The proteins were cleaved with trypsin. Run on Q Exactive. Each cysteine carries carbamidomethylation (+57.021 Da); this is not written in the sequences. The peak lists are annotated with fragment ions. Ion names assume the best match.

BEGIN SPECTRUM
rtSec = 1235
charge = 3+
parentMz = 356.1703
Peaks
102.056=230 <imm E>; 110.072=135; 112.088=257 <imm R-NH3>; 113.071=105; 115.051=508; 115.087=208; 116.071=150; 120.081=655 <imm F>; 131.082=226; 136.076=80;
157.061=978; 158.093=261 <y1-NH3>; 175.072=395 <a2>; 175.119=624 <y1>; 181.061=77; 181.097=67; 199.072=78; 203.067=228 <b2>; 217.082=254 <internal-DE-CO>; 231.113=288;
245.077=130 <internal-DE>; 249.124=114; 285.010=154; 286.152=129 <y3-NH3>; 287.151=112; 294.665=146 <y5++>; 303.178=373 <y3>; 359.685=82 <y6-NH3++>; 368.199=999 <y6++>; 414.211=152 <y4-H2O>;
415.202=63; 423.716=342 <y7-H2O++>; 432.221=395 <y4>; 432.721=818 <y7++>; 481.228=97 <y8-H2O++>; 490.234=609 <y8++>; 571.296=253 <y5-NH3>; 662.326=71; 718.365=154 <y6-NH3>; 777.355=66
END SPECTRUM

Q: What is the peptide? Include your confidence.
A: SDEFREGAR - high

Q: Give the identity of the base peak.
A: Ion y6++ is the peak at m/z 368.199: the last 6 residues (FREGAR), charge 2+.